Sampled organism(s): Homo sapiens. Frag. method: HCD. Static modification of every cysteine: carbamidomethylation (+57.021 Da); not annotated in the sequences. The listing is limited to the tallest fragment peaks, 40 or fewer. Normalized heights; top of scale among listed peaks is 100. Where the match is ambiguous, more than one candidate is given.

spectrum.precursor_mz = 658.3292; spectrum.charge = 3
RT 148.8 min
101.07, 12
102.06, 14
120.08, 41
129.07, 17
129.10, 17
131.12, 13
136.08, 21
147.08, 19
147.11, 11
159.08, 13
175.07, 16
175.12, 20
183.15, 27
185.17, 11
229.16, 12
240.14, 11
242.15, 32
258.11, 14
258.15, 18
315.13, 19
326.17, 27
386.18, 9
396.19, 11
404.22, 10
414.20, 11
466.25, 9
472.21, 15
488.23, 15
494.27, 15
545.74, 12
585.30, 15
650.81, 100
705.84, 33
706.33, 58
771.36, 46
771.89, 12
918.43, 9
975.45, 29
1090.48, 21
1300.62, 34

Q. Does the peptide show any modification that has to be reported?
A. No, there is none to report.

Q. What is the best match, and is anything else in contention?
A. SSTGVLQPLDGFGELCHR
Match confidence: 99%

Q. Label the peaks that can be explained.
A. 650.81 -> y11^2 | 706.33 -> y12-NH3^2 | 771.36 -> y6 | 120.08 -> Imm-F | 1300.62 -> y11 | 705.84 -> y12-H2O^2 | 242.15 -> int LQ | 975.45 -> y8 | 326.17 -> int PLD | 1090.48 -> y9 | 175.12 -> y1 | 315.13 -> b4-H2O | 147.08 -> a2 | 258.15 -> int TGV | 175.07 -> b2 | 585.30 -> y4 | 488.23 -> y8^2 | 472.21 -> y3 | 258.11 -> b3-H2O | 102.06 -> Imm-E | 159.08 -> int TG | 545.74 -> y9^2 | 101.07 -> Imm-Q | 414.20 -> b5-H2O | 240.14 -> int TGV-H2O | 386.18 -> y6^2 | 918.43 -> y7

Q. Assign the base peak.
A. At m/z 650.81 the ion is y11^2, which denotes the last 11 residues (PLDGFGELCHR), charge 2+.

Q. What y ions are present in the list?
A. y1, y3, y4, y6, y7, y8, y9 and y11.